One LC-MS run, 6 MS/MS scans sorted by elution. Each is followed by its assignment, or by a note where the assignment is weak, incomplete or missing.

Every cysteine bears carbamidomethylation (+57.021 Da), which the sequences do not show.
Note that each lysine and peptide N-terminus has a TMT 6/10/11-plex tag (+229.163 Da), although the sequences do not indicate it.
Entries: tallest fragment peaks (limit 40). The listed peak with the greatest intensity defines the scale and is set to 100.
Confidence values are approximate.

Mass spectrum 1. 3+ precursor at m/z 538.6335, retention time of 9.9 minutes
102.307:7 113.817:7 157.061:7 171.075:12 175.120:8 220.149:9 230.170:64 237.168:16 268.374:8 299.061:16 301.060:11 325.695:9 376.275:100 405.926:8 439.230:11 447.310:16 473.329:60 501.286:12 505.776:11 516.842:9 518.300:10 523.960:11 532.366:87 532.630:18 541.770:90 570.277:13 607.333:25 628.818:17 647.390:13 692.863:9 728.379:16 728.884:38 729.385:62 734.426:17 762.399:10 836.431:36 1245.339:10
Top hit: YRETTSDGVK - 90%
Order taken from the database: Y1-T5
Peak annotations: 230.170 = intact tag | 376.275 = y1 | 532.366 = y3 | 532.630 = p-H2O^3 | 541.770 = b7^2 | 570.277 = b8^2 | 647.390 = y4 | 734.426 = y5 | 762.399 = b4-NH3

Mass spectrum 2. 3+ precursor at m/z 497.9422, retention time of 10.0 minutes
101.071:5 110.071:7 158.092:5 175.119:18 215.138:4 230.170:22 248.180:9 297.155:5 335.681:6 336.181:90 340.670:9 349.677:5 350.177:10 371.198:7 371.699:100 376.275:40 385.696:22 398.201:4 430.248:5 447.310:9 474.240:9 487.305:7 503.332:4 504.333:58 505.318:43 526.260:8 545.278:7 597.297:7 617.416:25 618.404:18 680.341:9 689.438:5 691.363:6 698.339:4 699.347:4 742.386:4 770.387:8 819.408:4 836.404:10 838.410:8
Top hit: unidentified

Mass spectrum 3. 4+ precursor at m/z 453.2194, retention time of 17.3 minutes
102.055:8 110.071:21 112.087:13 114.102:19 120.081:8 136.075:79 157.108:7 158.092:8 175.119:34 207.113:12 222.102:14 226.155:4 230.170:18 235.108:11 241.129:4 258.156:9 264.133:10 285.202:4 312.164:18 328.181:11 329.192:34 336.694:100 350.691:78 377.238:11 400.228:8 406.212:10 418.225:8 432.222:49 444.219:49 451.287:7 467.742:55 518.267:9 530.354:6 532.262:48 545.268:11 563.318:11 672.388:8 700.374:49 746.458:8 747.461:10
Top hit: not identified

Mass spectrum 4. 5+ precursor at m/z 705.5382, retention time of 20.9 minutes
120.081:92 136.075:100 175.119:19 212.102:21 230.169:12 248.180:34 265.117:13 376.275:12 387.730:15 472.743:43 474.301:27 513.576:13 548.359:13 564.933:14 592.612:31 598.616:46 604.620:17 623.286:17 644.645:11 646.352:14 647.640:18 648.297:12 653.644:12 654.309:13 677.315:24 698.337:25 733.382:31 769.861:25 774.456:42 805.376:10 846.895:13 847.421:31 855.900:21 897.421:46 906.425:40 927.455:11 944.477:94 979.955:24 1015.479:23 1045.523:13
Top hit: unidentified

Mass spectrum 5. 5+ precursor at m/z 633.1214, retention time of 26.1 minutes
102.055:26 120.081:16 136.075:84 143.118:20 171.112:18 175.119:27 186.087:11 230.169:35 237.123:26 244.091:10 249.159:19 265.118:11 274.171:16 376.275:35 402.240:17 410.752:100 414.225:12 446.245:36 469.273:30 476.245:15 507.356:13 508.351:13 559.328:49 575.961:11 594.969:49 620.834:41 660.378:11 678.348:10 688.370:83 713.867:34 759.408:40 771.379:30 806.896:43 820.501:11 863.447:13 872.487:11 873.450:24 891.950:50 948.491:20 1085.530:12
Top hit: unidentified

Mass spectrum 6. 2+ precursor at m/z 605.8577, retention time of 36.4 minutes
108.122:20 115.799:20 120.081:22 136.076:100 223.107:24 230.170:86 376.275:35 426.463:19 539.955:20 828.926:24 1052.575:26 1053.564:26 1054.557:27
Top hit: not identified

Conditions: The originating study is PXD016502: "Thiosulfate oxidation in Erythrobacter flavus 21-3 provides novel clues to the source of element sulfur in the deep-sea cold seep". Source species: Qipengyuania flava. The study asks how the cold-seep bacterium Erythrobacter flavus 21-3, which lacks the Sox complex, oxidises thiosulfate and makes zero-valent sulfur. TMT proteomics compared cells grown in 2216E medium with or without 40 mM thiosulfate, harvested at 18 h and 36 h, in three biological replicates. Candidate genes were then tested with knockout mutants. Cells lysed in 8 M urea with sonication, reduced, alkylated and digested with trypsin; TMT labelled; high-pH reversed-phase fractionation into 18 fractions; nanoLC-MS/MS on a Q Exactive Plus with an EASY-nLC 1000. Recorded for this sample: strain: 21-3; genome: CP032228; material: cells; genotype: wild type; medium: 2216E marine broth in artificial seawater. Enzymatic digestion was performed using trypsin. Setup: Q Exactive Plus, HCD.